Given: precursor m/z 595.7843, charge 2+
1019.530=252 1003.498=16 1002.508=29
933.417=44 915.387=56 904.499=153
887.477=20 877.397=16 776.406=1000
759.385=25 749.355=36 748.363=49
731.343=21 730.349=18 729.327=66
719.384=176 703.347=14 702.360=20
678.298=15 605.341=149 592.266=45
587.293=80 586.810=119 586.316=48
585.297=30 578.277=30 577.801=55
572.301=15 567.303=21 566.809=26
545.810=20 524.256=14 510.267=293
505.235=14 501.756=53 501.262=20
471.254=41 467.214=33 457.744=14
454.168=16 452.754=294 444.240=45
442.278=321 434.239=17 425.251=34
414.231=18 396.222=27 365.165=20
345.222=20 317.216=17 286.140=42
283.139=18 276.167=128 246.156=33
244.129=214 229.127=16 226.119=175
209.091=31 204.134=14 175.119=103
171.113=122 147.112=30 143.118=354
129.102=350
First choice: SGIGFHSNDTR
Probability: 0.90
Chemical formula: C49H75N17O18; Precursor mass error: +5.4 ppm; Backbone bonds with an ion: 6 of 10; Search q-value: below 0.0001; Source protein: TonB-dependent receptor (Celly_3126, F0RDY8); Species: Cellulophaga lytica
Ions assigned:
175.12,y1 +R
276.17,y2 +T
505.24,y4 +ND
592.27,y5 +S
729.33,y6 +H
365.17,y6^2+
933.42,y8 +GF
467.21,y8^2+
915.39,b9
Apparently also in the isolation window: GIDKGNYPVAR (2+, m/z 595.32): b2 171.11, y2 246.16, b3 286.14, y3 345.22, b4 414.23, y4 442.28, b5 471.25, b6 585.30, y5 605.34, y6 719.38, b7 748.36, y7 776.41, y8 904.50, y9 1019.53

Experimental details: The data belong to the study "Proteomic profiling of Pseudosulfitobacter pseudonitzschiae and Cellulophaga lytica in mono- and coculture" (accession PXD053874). Organisms in this study: Cellulophaga lytica and Pseudosulfitobacter pseudonitzschiae. Sample conditions: material: cells from agar colonies; medium: RMAR agar (1.2% agar). Proteins were digested with trypsin. Fragment spectra were generated by HCD and measured on Orbitrap Exploris 480.